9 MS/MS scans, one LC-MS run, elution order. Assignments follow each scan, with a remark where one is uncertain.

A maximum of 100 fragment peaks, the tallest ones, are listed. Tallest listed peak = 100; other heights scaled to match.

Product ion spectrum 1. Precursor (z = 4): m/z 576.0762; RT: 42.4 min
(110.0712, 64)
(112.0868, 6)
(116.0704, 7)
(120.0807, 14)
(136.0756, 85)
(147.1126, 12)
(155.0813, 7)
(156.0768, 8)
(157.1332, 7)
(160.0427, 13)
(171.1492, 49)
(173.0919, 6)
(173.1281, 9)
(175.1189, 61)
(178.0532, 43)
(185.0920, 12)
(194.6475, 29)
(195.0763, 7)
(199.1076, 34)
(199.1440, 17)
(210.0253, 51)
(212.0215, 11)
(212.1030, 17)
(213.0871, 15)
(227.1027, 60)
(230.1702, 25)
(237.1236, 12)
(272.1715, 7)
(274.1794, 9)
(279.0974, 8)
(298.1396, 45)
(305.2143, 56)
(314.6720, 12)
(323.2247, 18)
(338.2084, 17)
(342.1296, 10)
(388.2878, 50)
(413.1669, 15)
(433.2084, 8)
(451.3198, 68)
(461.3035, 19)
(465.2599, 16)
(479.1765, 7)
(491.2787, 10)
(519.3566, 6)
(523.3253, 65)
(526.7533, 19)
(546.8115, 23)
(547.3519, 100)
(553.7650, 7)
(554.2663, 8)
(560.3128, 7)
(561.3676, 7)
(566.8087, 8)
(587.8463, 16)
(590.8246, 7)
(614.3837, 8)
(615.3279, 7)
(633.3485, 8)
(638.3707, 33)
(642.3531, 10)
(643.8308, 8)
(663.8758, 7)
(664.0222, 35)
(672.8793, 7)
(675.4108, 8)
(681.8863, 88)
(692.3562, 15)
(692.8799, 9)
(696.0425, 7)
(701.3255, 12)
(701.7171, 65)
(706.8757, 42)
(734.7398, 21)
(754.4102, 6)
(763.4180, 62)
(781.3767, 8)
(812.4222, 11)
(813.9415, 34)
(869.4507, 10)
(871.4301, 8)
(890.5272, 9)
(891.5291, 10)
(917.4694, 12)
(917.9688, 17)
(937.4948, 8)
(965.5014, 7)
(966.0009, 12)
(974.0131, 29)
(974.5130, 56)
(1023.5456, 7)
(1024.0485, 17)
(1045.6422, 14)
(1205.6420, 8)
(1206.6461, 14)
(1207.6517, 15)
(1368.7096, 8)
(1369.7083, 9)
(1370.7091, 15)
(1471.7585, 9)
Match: no confident match

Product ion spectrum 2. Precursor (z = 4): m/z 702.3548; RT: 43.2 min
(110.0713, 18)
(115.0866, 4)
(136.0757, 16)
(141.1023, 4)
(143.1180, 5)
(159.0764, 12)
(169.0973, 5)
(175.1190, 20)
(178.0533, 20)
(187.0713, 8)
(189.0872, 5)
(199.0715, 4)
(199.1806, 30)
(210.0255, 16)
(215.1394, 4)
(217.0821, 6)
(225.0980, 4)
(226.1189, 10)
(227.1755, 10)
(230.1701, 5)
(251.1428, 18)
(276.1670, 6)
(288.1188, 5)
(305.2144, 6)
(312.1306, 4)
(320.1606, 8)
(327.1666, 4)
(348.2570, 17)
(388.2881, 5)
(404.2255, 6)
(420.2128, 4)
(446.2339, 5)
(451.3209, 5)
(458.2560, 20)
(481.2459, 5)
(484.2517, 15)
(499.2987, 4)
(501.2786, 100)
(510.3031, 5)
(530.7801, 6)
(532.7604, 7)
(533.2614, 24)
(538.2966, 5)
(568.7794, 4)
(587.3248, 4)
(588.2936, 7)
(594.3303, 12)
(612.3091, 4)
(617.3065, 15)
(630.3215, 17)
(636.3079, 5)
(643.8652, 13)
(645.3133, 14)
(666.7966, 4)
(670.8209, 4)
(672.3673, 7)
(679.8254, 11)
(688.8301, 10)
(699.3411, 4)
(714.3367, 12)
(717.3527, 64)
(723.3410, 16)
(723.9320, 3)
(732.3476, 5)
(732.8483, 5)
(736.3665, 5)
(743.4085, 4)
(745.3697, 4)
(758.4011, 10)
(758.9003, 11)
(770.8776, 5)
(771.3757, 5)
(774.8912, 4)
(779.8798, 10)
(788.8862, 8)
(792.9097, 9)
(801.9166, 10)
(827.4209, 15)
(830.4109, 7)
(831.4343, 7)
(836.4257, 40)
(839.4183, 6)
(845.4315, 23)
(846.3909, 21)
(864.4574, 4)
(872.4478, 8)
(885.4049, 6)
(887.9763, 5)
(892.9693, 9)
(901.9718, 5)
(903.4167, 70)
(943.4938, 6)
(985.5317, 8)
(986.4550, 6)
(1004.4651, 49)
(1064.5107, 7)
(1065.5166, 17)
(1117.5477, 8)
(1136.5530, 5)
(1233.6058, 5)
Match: IISSHGC(cam)K(tmtpro)VDNSSLTGESEPQTR (confident, 99%)
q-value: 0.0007; Taxon: Mus musculus
Ions assigned: 110.0713 H immonium, 159.0764 internal-TG, 175.1190 y_1+, 187.0713 internal-GE, 189.0872 internal-ES-CO, 199.0715 internal-ES-H2O, 199.1806 a_2+, 215.1394 internal-LT, 217.0821 internal-ES, 225.0980 internal-SH, 226.1189 internal-PQ, 227.1755 b_2+, 251.1428 y_4++, 276.1670 y_2+, 288.1188 internal-TGE, 305.2144 intact tag, 312.1306 internal-SSH, 327.1666 internal-PQT, 404.2255 y_3+, 484.2517 y_4-NH3+, 501.2786 y_4+, 510.3031 a_5+, 538.2966 b_5+, 594.3303 b_8++, 612.3091 y_5-H2O+, 630.3215 y_5+, 643.8652 b_9++, 699.3411 y_6-H2O+, 717.3527 y_6+, 758.4011 b_11++, 758.9003 b_11++ isotope, 792.9097 b_12-H2O++, 801.9166 b_12++, 836.4257 b_13-H2O++, 845.4315 b_13++, 846.3909 y_7+, 885.4049 y_8-H2O+, 892.9693 b_14-H2O++, 901.9718 b_14++, 903.4167 y_8+, 943.4938 b_15-H2O++, 986.4550 y_9-H2O+, 1004.4651 y_9+, 1117.5477 y_10+

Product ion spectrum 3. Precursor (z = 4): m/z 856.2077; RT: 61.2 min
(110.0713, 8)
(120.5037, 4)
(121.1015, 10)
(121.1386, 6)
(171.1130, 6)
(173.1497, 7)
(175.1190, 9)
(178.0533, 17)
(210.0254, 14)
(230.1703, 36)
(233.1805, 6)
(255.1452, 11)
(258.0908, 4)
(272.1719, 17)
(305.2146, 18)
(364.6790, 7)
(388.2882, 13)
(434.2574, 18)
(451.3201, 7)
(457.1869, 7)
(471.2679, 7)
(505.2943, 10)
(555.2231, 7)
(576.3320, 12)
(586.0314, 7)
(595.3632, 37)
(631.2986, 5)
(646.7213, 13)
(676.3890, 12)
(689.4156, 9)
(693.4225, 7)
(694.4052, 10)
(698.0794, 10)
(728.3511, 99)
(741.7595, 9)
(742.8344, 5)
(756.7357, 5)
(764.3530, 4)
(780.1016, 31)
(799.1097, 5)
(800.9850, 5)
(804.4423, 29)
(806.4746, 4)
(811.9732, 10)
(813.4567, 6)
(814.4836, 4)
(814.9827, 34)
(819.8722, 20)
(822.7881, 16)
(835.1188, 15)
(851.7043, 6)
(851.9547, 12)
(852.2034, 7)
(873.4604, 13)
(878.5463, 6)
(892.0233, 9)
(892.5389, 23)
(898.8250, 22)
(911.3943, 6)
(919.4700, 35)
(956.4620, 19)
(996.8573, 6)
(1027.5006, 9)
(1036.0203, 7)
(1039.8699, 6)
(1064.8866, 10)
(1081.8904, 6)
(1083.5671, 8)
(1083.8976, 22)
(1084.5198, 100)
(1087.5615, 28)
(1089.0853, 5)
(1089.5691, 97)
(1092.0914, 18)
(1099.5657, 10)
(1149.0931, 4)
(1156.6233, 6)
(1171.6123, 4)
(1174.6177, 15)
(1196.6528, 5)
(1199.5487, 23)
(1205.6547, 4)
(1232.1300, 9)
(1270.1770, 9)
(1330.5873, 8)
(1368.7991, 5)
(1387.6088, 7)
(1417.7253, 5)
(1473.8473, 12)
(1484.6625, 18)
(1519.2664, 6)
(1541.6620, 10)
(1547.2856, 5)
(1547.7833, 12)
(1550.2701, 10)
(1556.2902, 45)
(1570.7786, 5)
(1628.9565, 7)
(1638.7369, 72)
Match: (tmtpro)-EAALNDK(tmtpro)K(tmtpro)PGPGMN(deam)GAVEPC(cam)AQPR selected as M+1 (fairly confident, 90%)
Taxon: Mus musculus
Ions assigned: 175.1190 y_1+, 255.1452 y_2-NH3+, 272.1719 y_2+, 305.2146 intact tag, 364.6790 y_6++, 434.2574 b_1+, 457.1869 internal-PC(cam)AQ, 471.2679 y_4+, 505.2943 b_2+, 555.2231 internal-PGPGMN(deam), 576.3320 b_3+, 631.2986 y_5+, 689.4156 b_4+, 728.3511 y_6+, 742.8344 y_14++, 819.8722 y_16++, 835.1188 y_18+++, 851.7043 precursor-NH3++++, 851.9547 precursor-NH3++++ isotope, 852.2034 precursor-NH3++++ 2nd isotope, 873.4604 y_19+++, 956.4620 y_8+, 1027.5006 y_9+, 1036.0203 y_17++, 1084.5198 y_10+, 1199.5487 y_11+, 1330.5873 y_12+, 1387.6088 y_13+, 1484.6625 y_14+, 1638.7369 y_16+

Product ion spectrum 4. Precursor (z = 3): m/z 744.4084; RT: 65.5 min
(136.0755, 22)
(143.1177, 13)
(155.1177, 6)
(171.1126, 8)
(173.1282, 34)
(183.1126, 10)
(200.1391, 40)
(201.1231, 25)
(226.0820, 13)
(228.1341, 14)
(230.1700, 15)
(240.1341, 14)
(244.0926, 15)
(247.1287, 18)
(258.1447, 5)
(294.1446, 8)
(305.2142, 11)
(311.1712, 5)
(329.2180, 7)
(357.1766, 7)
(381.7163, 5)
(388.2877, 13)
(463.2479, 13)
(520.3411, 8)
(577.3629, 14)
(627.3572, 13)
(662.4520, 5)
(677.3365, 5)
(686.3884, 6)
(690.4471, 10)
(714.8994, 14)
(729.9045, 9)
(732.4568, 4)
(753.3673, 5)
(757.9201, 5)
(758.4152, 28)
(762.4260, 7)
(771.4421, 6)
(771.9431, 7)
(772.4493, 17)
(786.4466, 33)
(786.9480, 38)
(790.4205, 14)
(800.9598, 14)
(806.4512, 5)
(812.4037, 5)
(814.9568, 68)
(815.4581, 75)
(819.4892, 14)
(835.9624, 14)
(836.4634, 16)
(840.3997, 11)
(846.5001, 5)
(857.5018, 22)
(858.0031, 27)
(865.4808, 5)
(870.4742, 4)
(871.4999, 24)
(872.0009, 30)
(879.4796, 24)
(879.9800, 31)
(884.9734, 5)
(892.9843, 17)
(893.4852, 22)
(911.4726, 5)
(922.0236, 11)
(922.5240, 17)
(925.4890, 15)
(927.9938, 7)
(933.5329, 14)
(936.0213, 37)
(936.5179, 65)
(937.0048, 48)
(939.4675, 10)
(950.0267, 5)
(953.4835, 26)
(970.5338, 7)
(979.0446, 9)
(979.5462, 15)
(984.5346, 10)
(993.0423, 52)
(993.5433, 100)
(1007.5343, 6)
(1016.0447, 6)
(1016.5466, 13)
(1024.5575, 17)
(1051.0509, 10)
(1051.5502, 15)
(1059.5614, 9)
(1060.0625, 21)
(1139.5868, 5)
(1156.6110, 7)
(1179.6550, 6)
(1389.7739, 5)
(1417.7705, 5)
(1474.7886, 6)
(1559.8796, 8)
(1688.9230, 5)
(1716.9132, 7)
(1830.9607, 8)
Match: ISGVNRYYVSK(tmtpro)GLENID (confident, 99%)
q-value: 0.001; Taxon: Mus musculus
Ions assigned: 136.0755 Y immonium, 173.1282 a_2+, 183.1126 b_2-H2O+, 201.1231 b_2+, 240.1341 b_3-H2O+, 247.1287 y_2+, 258.1447 b_3+, 305.2142 intact tag, 357.1766 internal-LEN, 577.3629 internal-SK(tmtpro)G, 627.3572 b_6+, 690.4471 internal-SK(tmtpro)GL, 732.4568 internal-K(tmtpro)GLE, 762.4260 a_7+, 786.4466 b_11++, 786.9480 b_11++ isotope, 790.4205 b_7+, 806.4512 b_12-NH3++, 814.9568 b_12++, 815.4581 b_12++ isotope, 871.4999 b_13++, 872.0009 b_13++ isotope, 925.4890 a_8+, 936.0213 b_14++, 936.5179 b_14++ isotope, 953.4835 b_8+, 984.5346 b_15-NH3++, 993.0423 b_15++, 993.5433 b_15++ isotope, 1007.5343 y_15-NH3++, 1016.0447 y_15++, 1016.5466 y_15++ isotope, 1051.0509 y_16-NH3++, 1051.5502 y_16-NH3++ isotope, 1059.5614 y_16++, 1060.0625 y_16++ isotope, 1139.5868 b_10+, 1179.6550 y_8+

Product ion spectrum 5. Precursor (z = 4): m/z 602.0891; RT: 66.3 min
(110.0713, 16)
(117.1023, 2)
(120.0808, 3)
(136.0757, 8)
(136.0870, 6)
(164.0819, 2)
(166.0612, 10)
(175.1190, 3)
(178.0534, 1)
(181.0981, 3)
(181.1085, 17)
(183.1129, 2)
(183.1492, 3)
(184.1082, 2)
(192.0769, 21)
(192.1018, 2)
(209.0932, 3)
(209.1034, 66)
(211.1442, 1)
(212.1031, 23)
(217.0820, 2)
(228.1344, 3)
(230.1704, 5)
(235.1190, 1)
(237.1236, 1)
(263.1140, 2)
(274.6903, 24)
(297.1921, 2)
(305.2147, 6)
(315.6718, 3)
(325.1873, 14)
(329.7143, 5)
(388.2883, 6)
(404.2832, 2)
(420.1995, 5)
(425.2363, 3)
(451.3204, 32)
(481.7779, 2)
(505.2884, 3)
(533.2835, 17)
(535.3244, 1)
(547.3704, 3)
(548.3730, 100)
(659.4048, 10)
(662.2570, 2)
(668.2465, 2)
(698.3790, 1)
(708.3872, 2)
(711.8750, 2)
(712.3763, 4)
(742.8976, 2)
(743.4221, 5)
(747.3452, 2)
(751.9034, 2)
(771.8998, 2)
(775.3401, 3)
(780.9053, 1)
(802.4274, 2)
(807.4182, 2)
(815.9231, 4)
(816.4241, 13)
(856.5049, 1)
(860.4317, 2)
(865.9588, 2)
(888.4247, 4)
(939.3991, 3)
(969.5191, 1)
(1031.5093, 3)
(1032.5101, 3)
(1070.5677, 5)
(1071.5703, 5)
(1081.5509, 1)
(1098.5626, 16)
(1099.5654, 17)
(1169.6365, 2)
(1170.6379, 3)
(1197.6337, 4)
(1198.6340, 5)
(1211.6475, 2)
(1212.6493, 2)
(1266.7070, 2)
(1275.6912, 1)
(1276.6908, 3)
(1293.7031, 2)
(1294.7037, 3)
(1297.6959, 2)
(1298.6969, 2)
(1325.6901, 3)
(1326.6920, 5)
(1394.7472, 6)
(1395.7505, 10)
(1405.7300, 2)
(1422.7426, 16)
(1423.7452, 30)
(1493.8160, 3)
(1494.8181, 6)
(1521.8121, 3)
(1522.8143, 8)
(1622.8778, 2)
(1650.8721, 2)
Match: AHPNLPILIREC(cam)SEVQPK(tmtpro) (confident, 99%)
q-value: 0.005; Taxon: Mus musculus
Ions assigned: 110.0713 H immonium, 181.1085 a_2+, 183.1492 internal-LP-CO, 184.1082 internal-PN-CO, 209.1034 b_2+, 211.1442 internal-LP, 212.1031 internal-PN, 217.0820 internal-SE, 228.1344 internal-NL, 235.1190 internal-HP, 274.6903 y_2++, 305.2147 intact tag, 315.6718 b_6++, 325.1873 internal-PNL, 420.1995 b_4+, 451.3204 y_1+, 505.2884 a_5+, 533.2835 b_5+, 535.3244 internal-PNLPI, 548.3730 y_2+, 659.4048 y_3-NH3+, 743.4221 b_7+, 815.9231 b_14++, 856.5049 b_8+

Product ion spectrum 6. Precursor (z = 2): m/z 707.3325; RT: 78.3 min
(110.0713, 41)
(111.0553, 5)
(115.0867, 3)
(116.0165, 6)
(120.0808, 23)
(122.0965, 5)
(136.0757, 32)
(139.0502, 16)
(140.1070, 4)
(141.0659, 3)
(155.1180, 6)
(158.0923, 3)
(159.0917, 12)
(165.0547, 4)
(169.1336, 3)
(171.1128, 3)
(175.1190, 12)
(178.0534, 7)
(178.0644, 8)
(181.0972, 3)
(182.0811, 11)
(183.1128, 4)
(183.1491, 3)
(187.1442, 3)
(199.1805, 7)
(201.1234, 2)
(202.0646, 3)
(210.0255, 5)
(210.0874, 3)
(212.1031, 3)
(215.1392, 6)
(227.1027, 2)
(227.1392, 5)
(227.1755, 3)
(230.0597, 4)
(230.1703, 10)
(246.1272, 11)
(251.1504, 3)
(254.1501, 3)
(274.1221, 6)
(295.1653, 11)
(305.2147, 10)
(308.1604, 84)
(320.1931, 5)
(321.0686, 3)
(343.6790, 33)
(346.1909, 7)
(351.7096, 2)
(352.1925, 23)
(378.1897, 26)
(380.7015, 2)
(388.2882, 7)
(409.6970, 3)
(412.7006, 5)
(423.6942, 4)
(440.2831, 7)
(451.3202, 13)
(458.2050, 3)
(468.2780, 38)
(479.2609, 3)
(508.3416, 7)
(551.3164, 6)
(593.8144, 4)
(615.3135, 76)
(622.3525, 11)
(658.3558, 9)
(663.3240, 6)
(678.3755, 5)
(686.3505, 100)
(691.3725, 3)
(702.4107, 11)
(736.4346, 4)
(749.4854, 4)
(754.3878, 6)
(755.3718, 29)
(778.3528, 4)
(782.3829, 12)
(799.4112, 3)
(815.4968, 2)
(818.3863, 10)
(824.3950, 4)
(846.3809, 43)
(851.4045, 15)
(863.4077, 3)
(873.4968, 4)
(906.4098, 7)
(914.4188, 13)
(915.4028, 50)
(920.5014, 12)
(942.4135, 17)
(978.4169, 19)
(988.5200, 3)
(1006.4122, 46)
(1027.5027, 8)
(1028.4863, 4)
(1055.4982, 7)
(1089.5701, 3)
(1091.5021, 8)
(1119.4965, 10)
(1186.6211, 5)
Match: (tmtpro)-YM(ox)AC(cam)C(cam)LLY (confident, 99%)
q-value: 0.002; Termini: one end was not made by the enzyme
Ions assigned: 136.0757 Y immonium, 182.0811 y_1+, 295.1653 y_2+, 305.2147 intact tag, 440.2831 a_1+, 468.2780 b_1+, 551.3164 b_2-CH4SO+, 615.3135 b_2+, 622.3525 b_3-CH4SO+, 658.3558 a_3+, 686.3505 b_3+, 782.3829 b_4-CH4SO+, 818.3863 a_4+, 846.3809 b_4+, 942.4135 b_5-CH4SO+, 978.4169 a_5+, 1006.4122 b_5+, 1055.4982 b_6-CH4SO+, 1091.5021 a_6+, 1119.4965 b_6+

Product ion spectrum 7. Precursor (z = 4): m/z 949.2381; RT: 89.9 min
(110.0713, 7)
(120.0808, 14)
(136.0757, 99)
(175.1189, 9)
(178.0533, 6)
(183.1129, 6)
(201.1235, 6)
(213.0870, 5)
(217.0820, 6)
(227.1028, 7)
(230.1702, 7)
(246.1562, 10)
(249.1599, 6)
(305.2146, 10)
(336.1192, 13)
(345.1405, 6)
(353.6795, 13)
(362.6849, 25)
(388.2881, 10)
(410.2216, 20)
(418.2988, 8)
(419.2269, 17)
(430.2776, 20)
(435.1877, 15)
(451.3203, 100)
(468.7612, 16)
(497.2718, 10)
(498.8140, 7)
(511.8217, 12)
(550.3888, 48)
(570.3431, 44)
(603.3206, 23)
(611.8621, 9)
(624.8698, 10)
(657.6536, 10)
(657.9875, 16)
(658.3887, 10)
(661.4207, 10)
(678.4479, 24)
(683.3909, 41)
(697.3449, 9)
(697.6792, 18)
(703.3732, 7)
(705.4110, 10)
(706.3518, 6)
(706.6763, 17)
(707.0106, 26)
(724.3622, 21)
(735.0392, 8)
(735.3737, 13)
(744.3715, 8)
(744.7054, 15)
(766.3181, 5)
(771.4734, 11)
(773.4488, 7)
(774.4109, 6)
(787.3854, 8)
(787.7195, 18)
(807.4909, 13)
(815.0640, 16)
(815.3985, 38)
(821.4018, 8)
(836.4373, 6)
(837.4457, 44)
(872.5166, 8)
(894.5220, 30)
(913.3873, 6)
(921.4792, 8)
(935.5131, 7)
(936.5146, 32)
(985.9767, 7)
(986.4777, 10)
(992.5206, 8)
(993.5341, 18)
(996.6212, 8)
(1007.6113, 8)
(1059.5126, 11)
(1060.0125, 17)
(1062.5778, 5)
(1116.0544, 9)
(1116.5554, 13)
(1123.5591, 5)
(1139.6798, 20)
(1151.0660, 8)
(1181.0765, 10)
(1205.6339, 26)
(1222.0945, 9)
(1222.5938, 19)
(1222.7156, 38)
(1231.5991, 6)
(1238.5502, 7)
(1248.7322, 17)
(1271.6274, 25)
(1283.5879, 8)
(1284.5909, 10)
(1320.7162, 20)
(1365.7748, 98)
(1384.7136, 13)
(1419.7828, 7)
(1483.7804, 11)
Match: (tmtpro)-DNYM(ox)EILNRENDIERFELLEVLTFDSVR selected as M+1 (doubtful, 35%)
Ions assigned: 120.0808 F immonium, 136.0757 Y immonium, 175.1189 y_1+, 305.2146 intact tag, 353.6795 y_6-H2O++, 362.6849 y_6++, 410.2216 y_7-H2O++, 419.2269 y_7++, 468.7612 y_8++, 697.3449 b_3+, 706.3518 y_6-H2O+, 724.3622 y_6+, 735.3737 b_9++, 837.4457 y_7+, 936.5146 y_8+

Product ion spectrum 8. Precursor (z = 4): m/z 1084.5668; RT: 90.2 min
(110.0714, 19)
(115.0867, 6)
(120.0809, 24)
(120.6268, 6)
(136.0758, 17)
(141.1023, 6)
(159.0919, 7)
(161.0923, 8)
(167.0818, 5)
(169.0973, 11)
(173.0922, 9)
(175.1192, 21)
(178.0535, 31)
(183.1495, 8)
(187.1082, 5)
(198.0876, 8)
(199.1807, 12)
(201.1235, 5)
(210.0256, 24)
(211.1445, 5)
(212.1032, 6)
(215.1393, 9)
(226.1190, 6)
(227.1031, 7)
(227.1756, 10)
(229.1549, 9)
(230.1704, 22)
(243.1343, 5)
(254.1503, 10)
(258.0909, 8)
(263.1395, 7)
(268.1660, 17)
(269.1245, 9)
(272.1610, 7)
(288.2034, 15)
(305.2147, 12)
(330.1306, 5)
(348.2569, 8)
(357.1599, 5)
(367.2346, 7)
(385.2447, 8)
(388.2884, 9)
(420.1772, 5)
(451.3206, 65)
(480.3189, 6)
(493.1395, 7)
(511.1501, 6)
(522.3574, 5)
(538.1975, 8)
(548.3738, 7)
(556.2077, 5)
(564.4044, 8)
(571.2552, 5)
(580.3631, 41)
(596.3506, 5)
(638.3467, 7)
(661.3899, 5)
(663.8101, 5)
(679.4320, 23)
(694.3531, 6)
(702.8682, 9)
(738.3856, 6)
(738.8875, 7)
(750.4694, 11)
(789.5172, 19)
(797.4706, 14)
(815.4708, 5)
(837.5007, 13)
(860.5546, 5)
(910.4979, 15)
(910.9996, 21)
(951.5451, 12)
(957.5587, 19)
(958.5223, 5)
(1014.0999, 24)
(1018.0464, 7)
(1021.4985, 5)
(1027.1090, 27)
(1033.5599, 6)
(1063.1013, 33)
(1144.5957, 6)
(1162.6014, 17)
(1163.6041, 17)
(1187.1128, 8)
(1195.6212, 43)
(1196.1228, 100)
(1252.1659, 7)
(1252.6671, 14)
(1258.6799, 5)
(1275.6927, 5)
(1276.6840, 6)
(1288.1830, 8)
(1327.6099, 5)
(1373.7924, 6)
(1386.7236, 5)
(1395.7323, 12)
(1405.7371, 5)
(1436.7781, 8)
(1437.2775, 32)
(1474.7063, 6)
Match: LLGTIYTAAEEIEAAGGTALPC(cam)VVDVRDEQQINSAVEK(tmtpro) (fairly confident, 90%)
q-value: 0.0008
Ions assigned: 136.0758 Y immonium, 199.1807 a_2+, 227.1756 b_2+, 254.1503 internal-LGT-H2O, 272.1610 internal-LGT, 305.2147 intact tag, 330.1306 internal-AEE, 357.1599 internal-PC(cam)V, 367.2346 b_4-H2O+, 385.2447 b_4+, 451.3206 y_1+, 480.3189 b_5-H2O+, 571.2552 internal-PC(cam)VVD, 580.3631 y_2+, 661.3899 b_6+, 679.4320 y_3+, 750.4694 y_4+, 815.4708 b_8-H2O+, 837.5007 y_5+, 910.4979 y_13++, 910.9996 y_13++ isotope, 951.5451 y_6+, 1033.5599 b_10+, 1162.6014 b_11+, 1163.6041 b_11+ isotope, 1187.1128 y_18-NH3++, 1195.6212 y_18++, 1196.1228 y_18++ isotope, 1252.1659 y_19++, 1252.6671 y_19++ isotope, 1275.6927 b_12+, 1386.7236 b_13-H2O+

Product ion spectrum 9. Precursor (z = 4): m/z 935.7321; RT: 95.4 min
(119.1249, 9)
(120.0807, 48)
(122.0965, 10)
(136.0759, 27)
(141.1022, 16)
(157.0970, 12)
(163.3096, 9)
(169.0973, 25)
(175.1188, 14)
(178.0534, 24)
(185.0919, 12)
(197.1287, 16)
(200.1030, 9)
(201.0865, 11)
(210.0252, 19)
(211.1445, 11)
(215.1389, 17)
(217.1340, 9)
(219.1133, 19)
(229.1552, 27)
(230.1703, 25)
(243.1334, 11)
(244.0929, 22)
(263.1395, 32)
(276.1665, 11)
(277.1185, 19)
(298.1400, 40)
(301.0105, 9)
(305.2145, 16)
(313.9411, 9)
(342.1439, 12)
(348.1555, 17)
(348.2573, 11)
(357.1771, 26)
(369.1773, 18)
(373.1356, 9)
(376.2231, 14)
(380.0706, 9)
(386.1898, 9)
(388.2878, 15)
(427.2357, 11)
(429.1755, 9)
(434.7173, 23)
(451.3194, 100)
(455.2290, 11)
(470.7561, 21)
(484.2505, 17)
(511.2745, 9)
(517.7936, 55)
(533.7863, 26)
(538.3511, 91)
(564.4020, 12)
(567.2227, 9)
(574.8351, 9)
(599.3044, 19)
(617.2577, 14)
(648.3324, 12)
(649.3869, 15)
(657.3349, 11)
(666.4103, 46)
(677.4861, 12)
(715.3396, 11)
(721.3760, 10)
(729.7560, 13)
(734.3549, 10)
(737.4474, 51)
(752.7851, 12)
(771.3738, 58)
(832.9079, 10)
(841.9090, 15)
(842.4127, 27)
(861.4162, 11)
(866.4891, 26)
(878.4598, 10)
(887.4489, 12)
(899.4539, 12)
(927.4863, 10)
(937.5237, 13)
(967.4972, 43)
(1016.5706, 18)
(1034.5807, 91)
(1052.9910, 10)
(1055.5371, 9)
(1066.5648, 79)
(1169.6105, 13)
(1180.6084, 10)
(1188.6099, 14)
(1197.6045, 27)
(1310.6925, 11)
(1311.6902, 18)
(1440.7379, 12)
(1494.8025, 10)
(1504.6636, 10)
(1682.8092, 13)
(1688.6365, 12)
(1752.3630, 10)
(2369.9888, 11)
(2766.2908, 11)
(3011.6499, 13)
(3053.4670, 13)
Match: SAIRDNNPVVMLENELMYGVAFELPAEAQSK(tmtpro) (confident, 99%)
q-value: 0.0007; Taxon: Mus musculus
Ions assigned: 120.0807 F immonium, 136.0759 Y immonium, 141.1022 internal-PA-CO, 157.0970 internal-GV, 169.0973 internal-PA, 197.1287 internal-PV, 200.1030 internal-AQ, 201.0865 internal-AE, 211.1445 internal-LP, 215.1389 internal-LE-CO, 219.1133 internal-AF, 243.1334 internal-LE, 244.0929 internal-EN, 263.1395 b_5-H2O++, 277.1185 internal-FE, 298.1400 internal-PAE, 305.2145 intact tag, 348.1555 internal-AFE, 357.1771 internal-LEN, 369.1773 internal-PAEA, 373.1356 internal-ENE, 386.1898 b_7++, 427.2357 internal-PVVM, 434.7173 b_8++, 451.3194 y_1+, 484.2505 b_9++, 517.7936 y_7++, 533.7863 b_10++, 538.3511 y_2+, 599.3044 b_11++, 649.3869 y_3-NH3+, 657.3349 b_6+, 666.4103 y_3+, 737.4474 y_4+, 771.3738 b_7+, 832.9079 b_15-H2O++, 841.9090 b_15++, 842.4127 b_15++ isotope, 866.4891 y_5+, 937.5237 y_6+, 967.4972 b_9+, 1016.5706 y_7-H2O+, 1034.5807 y_7+, 1066.5648 b_10+, 1169.6105 a_11+, 1197.6045 b_11+, 1310.6925 b_12+, 1494.8025 y_11+, 1682.8092 b_15+

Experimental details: Species in the dataset: Acyrthosiphon pisum and Mus musculus. Sample conditions: material: tissue membrane protein fraction (pooled TMT mix of six tissues); tmt channels: kidney, heart, brain, liver, brown adipose tissue, white adipose tissue (2 replicates each), tissue mixture; extract: SDC-ACE enriched de-palmitoylated peptides; method: TMTpro labelling, high pH RP fractionation, Orbitrap Exploris 480, HCD; fraction: high pH fraction 04. The protease here was trypsin. Fragmentation = HCD.